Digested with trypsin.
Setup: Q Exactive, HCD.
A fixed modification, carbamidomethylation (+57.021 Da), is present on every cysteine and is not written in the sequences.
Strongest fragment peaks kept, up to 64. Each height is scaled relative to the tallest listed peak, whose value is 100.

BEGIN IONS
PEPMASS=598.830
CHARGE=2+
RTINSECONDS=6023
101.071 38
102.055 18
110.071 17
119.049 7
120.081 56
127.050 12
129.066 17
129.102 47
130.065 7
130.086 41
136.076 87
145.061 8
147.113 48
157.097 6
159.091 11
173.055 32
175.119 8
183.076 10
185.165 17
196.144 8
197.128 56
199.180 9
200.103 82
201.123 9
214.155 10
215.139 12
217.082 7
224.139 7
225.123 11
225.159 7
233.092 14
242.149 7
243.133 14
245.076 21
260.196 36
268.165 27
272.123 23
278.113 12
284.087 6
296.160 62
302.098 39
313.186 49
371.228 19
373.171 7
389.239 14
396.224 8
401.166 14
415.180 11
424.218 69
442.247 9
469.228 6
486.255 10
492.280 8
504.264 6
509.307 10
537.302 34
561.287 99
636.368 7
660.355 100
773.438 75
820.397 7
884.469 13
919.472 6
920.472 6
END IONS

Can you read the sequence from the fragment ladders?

The neutral mass is 1195.645 Da for the 2+ precursor at m/z 598.830.

y ions read from the C-terminal end; the starting point is water plus a proton (19.018):
y1 147.113: +128.095 = K
y2 260.196: +113.083 = L/I
y3 389.239: +129.043 = E
y4 504.264: +115.025 = D
y5 561.287: +57.023 = G
y6 660.355: +99.068 = V
y7 773.438: +113.083 = L/I
Going from the last y ion to the whole peptide (MH+): 423.21 = unidentified residues

b series | from N-terminus | start H+ (1.007):
b? 225.123: +224.116 = unidentified residues
b? 296.160: +71.037 = A
b? 424.218: +128.058 = Q
b? 537.302: +113.084 = L/I
b? 636.368: +99.066 = V

Putting the steps together: [gap 224.116]AQLVGDELK. This is not a full sequence. L stands for leucine or isoleucine, which have the same mass.

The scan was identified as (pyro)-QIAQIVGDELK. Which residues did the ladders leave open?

(pyro)-QI weighs 224.116, for the gap of 224.116.
Calculated mass 1195.645 Da; observed 1195.645 Da.

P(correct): 99%
Fragment annotation:
- 101.07: imm(Q)
- 102.06: imm(E)
- 129.10: y1-H2O
- 130.09: y1-NH3
- 145.06: internal-GD-CO
- 147.11: y1
- 157.10: internal-VG
- 173.06: internal-GD
- 197.13: a2
- 200.10: internal-AQ
- 214.16: internal-QI-CO
- 215.14: internal-EL-CO
- 217.08: internal-DE-CO
- 225.12: b2
- 242.15: internal-QI
- 243.13: internal-EL
- 245.08: internal-DE
- 260.20: y2
- 268.17: a3
- 272.12: internal-VGD
- 284.09: internal-GDE-H2O
- 296.16: b3
- 302.10: internal-GDE
- 313.19: internal-IAQ
- 371.23: y3-H2O
- 389.24: y3
- 396.22: a4
- 401.17: internal-VGDE
- 415.18: internal-GDEL
- 424.22: b4
- 442.25: y8-H2O 2+
- 486.26: y4-H2O
- 504.26: y4
- 509.31: a5
- 537.30: b5
- 561.29: y5
- 636.37: b6
- 660.36: y6
- 773.44: y7
- 884.47: y8-NH3